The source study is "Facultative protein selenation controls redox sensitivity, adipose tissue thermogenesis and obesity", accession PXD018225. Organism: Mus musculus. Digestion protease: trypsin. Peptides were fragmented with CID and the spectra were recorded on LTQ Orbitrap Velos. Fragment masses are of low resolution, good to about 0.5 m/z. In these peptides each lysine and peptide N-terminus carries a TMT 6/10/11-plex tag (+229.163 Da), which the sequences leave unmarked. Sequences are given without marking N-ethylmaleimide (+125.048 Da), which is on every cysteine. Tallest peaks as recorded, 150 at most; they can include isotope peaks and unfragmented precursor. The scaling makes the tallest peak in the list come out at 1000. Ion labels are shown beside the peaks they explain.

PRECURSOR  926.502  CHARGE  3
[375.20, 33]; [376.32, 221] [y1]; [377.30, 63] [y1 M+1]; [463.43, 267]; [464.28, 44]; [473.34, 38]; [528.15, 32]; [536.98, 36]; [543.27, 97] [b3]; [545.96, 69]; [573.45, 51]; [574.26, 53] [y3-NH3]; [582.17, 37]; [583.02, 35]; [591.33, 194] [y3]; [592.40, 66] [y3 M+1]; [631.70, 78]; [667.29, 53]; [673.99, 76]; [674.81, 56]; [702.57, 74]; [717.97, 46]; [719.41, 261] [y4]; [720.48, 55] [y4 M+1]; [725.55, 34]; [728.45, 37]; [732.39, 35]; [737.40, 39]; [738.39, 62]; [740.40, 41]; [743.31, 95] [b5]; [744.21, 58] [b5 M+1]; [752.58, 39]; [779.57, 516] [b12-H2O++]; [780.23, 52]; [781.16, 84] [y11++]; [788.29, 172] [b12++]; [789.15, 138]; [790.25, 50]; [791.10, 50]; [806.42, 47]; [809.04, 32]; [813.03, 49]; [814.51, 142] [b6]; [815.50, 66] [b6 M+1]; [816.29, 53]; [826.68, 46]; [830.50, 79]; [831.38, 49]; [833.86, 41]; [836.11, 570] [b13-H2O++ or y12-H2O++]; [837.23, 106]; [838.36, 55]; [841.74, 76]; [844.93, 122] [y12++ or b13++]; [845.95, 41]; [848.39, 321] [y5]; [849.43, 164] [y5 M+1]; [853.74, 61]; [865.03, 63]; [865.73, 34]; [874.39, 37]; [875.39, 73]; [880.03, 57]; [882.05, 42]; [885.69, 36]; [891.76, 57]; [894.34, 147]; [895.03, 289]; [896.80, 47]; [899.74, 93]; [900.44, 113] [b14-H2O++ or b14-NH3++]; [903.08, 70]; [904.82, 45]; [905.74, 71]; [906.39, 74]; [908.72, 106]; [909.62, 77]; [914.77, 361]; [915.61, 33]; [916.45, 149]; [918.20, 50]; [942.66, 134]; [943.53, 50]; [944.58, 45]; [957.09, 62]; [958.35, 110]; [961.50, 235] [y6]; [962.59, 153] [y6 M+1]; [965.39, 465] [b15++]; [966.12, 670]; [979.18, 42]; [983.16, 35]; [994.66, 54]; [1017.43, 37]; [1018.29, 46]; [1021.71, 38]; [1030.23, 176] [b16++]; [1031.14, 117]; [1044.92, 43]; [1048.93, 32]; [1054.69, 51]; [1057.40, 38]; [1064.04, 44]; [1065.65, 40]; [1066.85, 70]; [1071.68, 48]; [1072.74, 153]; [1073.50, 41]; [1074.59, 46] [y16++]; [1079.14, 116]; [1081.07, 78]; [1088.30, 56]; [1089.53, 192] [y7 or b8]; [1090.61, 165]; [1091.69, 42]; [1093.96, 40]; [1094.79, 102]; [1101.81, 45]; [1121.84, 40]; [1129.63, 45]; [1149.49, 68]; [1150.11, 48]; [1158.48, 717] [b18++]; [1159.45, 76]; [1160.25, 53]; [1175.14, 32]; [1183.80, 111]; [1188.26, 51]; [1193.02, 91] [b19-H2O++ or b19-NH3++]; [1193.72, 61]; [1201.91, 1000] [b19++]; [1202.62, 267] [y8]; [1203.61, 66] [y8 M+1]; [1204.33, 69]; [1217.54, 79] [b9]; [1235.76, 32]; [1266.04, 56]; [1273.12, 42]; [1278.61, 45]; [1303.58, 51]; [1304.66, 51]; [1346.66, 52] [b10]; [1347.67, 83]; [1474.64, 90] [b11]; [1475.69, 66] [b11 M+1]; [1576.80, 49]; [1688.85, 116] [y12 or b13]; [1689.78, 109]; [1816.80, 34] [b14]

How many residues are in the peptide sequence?
Its length is 20 residues.

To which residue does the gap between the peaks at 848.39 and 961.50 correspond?
The interval measures 113.11 and matches leucine or isoleucine (L/I), residue mass 113.08.

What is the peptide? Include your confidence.
- EALSLAQM[Oxidation]QEQTLQLEQQSK	0.99

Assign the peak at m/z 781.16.
m/z 781.16 is y11++: the last 11 residues (EQTLQLEQQSK), charge 2+.

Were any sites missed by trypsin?
It has none.

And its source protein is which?
ATPase family AAA domain-containing protein 3A (Atad3a, Q925I1), residues 72 to 91.